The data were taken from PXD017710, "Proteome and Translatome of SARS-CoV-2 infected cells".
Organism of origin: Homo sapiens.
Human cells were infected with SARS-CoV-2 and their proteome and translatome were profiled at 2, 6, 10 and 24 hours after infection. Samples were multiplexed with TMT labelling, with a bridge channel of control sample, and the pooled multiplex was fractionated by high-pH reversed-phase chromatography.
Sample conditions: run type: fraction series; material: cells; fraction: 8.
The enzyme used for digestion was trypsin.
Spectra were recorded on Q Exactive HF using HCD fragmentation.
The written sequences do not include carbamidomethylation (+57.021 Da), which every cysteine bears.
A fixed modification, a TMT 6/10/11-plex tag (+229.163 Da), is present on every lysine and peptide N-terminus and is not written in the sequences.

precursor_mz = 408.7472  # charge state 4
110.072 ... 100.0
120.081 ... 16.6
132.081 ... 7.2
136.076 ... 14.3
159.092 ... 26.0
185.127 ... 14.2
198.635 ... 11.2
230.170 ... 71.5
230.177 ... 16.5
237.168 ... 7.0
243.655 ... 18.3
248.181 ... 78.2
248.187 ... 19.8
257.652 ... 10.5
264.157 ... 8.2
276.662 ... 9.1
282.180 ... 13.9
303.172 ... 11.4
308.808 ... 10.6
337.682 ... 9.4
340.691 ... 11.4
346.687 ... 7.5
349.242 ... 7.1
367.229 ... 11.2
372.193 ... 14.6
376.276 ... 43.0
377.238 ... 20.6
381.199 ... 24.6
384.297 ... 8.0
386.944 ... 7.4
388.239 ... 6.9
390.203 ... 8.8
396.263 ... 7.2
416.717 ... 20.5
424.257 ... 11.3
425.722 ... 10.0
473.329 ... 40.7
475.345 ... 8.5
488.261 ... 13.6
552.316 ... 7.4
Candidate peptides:
* HHTSSAIPVPK, probability 0.99
Modifications: only the fixed ones | Chemical formula: C68[13C]8H124N18[15N]2O19 | Mass error: +2.2 ppm | Matched intensity: 50% | Cleavages seen: 7 of 10 | Source protein: UV radiation resistance-associated gene protein (UVRAG, Q9P2Y5) | Residues: 469-479
Labelled peaks: 110.072 = imm. H, 230.170 = tag ion, 237.168 = y2 2+, 282.180 = internal-AIP, 303.172 = b3 2+, 337.682 = b4-H2O 2+, 346.687 = b4 2+, 367.229 = b1, 376.276 = y1, 381.199 = b5-H2O 2+, 390.203 = b5 2+, 416.717 = b6-H2O 2+, 425.722 = b6 2+, 473.329 = y2